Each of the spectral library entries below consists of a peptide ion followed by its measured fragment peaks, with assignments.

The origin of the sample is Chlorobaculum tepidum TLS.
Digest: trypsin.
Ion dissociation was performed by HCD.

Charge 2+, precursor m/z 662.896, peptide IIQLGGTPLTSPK
- 196.14,4
- 197.13,10
- 199.18,45 <a2>
- 214.16,15 <internal IQ-28>
- 224.14,3
- 225.12,6
- 226.15,3 <y2-18>
- 227.18,25 <b2>
- 242.15,20 <internal IQ>
- 244.17,13 <y2>
- 294.18,5 <internal TPL-18>
- 299.17,3 <internal QLG>
- 312.19,3 <internal TPL>
- 321.69,2 <y6^2+>
- 331.20,17 <y3>
- 355.23,42 <b3>
- 381.22,3
- 399.22,4 <internal PLTS>
- 420.23,6 <y9-18^2+>
- 422.20,3
- 432.25,11 <y4>
- 440.21,7
- 440.32,2 <a4>
- 468.32,3 <b4>
- 532.29,8
- 540.81,35 <y11-18^2+>
- 596.31,5
- 614.31,3
- 642.38,48 <y6>
- 709.39,3
- 743.43,6 <y7>
- 800.45,17 <y8>
- 837.45,3
- 839.46,6 <y9-18>
- 857.47,100 <y9>
- 952.54,5 <y10-18>
- 970.56,63 <y10>
- 1080.61,6 <y11-18>
- 1081.59,23 <y11-17>
- 1098.62,23 <y11>
Probability: 99%

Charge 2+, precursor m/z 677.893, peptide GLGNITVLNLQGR
- 200.14,3 <a3>
- 211.18,4
- 223.11,4
- 228.13,8 <b3>
- 232.14,5 <y2>
- 239.18,3
- 240.13,3
- 285.16,5 <internal LGN>
- 296.20,2
- 297.16,8
- 314.18,2 <a4>
- 325.15,9 <b4-17>
- 342.18,9 <b4>
- 351.17,2
- 353.22,2
- 360.20,6 <y3>
- 408.19,2
- 410.24,10
- 427.27,6 <a5>
- 438.23,6 <b5-17>
- 455.26,5 <b5>
- 473.28,5 <y4>
- 521.27,4
- 539.28,3 <b6-17>
- 570.30,2 <y5-17>
- 587.33,18 <y5>
- 620.34,3
- 637.37,2 <b7-18>
- 638.35,2 <b7-17>
- 700.41,42 <y6>
- 799.48,33 <y7>
- 856.50,3
- 882.51,2
- 883.50,2 <y8-17>
- 900.53,100 <y8>
- 910.51,2
- 1013.61,19 <y9>
- 1127.65,3 <y10>
- 1167.65,3 <y11-17>
- 1184.67,12 <y11>
Probability: 99%

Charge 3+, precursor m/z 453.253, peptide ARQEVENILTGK
- 183.11,11
- 183.15,10
- 186.12,19 <y2-18>
- 200.14,14
- 201.12,12 <y4-17^2+>
- 204.13,100 <y2>
- 207.11,12
- 222.13,11
- 227.10,14
- 228.15,11 <b2>
- 234.14,12
- 250.13,12
- 260.20,12
- 271.17,12
- 278.66,11
- 288.20,12
- 294.15,10
- 305.18,64 <y3>
- 324.15,9
- 340.19,16
- 417.23,10
- 418.27,39 <y4>
- 435.24,40
- 444.28,18
- 446.23,10
- 447.57,10 <prec-17^3+>
- 450.25,15
- 457.25,19 <a4>
- 485.25,70 <b4>
- 541.34,28
- 579.29,16
- 584.32,29 <b5>
- 645.40,15 <y6>
- 660.36,15
- 678.36,12
- 680.39,13
- 706.42,18
- 713.36,13 <b6>
- 791.42,21
- 827.40,52 <b7>
Probability: 99%

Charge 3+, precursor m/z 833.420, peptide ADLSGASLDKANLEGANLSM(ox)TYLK
- 187.07,33 <b2>
- 199.18,24
- 200.14,12
- 201.12,22
- 216.10,19 <internal SGA>
- 217.12,13
- 227.18,14
- 244.13,12
- 244.17,43
- 272.12,20
- 300.16,21 <b3>
- 316.15,10 <internal DLS>
- 329.18,13 <internal LSGA>
- 387.19,16 <b4>
- 402.16,13
- 423.26,10 <y3>
- 426.20,10 <b5-18>
- 524.31,15 <y4>
- 671.34,13 <y5>
- 694.38,21 <y6-64>
- 712.36,10
- 730.37,12
- 758.38,35 <y6>
- 858.43,12
- 871.46,24 <y7>
- 898.50,20
- 921.50,16 <y8-64>
- 957.50,9
- 985.51,21 <y8>
- 1029.52,13 <b11>
- 1049.56,27 <y10-64>
- 1056.53,17 <y9>
- 1082.58,100
- 1113.56,32 <y10>
- 1143.56,22 <b12>
- 1178.61,10 <y11-64>
- 1183.63,17
- 1242.60,18 <y11>
- 1441.71,11
- 1477.77,13
Probability: 99%

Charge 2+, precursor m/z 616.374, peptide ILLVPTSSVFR
- 185.16,5 <internal LV-28>
- 199.11,1 <internal PT>
- 199.18,19 <a2>
- 213.16,2 <internal LV>
- 227.18,51 <b2>
- 281.22,1
- 295.24,3
- 326.24,3 <internal LLV>
- 340.26,24 <b3>
- 397.21,11 <y7^2+>
- 411.33,2 <a4>
- 439.33,1 <b4>
- 454.23,2
- 508.29,1 <y4>
- 595.32,3 <y5>
- 696.37,4 <y6>
- 749.40,1
- 775.41,3 <y7-18>
- 776.40,3 <y7-17>
- 793.42,100 <y7>
- 892.49,16 <y8>
- 1005.57,23 <y9>
- 1118.66,2 <y10>
Probability: 99%